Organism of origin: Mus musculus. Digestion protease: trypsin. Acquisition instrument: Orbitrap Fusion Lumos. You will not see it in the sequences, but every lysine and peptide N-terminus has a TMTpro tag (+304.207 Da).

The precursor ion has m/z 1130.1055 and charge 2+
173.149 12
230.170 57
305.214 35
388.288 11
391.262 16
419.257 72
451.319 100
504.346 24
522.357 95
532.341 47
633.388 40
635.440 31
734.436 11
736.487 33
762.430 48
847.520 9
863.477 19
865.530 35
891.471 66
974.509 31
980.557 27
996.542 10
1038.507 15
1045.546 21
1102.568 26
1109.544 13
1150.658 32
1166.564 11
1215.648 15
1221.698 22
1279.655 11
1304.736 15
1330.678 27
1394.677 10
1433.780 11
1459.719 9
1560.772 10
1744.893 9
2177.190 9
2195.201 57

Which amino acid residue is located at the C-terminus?
That is lysine (K).

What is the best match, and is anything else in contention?
NLTEEM[+15.9949]AGLDETIAK
Chance of being right: 0.99

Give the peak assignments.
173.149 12 n/a
230.170 57 n/a
305.214 35 whole tag
388.288 11 n/a
391.262 16 a1
419.257 72 b1
451.319 100 y1
504.346 24 a2
522.357 95 y2
532.341 47 b2
633.388 40 b3
635.440 31 y3
734.436 11 a4
736.487 33 y4
762.430 48 b4
847.520 9 y5-H2O
863.477 19 a5
865.530 35 y5
891.471 66 b5
974.509 31 b6-CH4SO
980.557 27 y6
996.542 10 n/a
1038.507 15 b6
1045.546 21 b7-CH4SO
1102.568 26 b8-CH4SO
1109.544 13 b7
1150.658 32 y8
1166.564 11 b8
1215.648 15 b9-CH4SO
1221.698 22 y9
1279.655 11 b9
1304.736 15 y10-CH4SO
1330.678 27 b10-CH4SO
1394.677 10 b10
1433.780 11 y11-CH4SO
1459.719 9 b11-CH4SO
1560.772 10 b12-CH4SO
1744.893 9 b14-CH4SO
2177.190 9 n/a
2195.201 57 n/a

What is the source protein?
Myosin-2 (Myh2, G3UW82), residues 984 to 998; it is shared, with other genes numbering 2.